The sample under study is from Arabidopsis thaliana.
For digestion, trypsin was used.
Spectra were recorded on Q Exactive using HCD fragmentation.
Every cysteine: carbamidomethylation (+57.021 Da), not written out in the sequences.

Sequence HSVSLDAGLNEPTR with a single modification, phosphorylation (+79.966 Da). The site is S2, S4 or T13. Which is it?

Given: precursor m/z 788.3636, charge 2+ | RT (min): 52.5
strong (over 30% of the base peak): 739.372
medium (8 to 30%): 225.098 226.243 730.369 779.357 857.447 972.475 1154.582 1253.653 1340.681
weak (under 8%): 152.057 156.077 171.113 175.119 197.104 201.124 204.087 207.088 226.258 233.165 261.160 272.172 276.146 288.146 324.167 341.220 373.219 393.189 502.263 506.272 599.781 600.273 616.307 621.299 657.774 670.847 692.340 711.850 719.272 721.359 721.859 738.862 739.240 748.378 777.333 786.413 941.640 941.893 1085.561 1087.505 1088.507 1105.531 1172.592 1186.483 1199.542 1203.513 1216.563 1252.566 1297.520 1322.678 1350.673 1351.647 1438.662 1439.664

On the basis of b2 at 225.098, b3 at 324.167 and y11 at 1252.566, the site that fits is S4, not S2. A modification at S4 accounts for y3 at 373.219, y8 at 857.447 and y9 at 972.475, whereas one at T13 does not. S4 carries the modification: HSVS(ph)LDAGLNEPTR.

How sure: very strong, 99%
Peak assignments:
- 175.119: y1
- 373.219: y3
- 502.263: y4
- 616.307: y5
- 786.413: y7
- 857.447: y8
- 972.475: y9
- 1085.561: y10
- 1252.566: y11
- 1438.662: y13
- 225.098: b2
- 324.167: b3
- 719.272: b6
- 1203.513: b11
- 1154.582: y11-H3PO4
- 1253.653: y12-H3PO4
- 1340.681: y13-H3PO4
- 670.847: y13-H3PO4^2+
- 207.088: b2-H2O
- 393.189: b4-H3PO4
- 506.272: b5-H3PO4
- 621.299: b6-H3PO4
- 692.340: b7-H3PO4
- 1105.531: b11-H3PO4
- 1186.483: b11-NH3
- 197.104: a2
- 739.372: precursor-H3PO4^2+
- 779.357: precursor-H2O^2+
- 171.113: int. GL
- 1439.664: y13 13C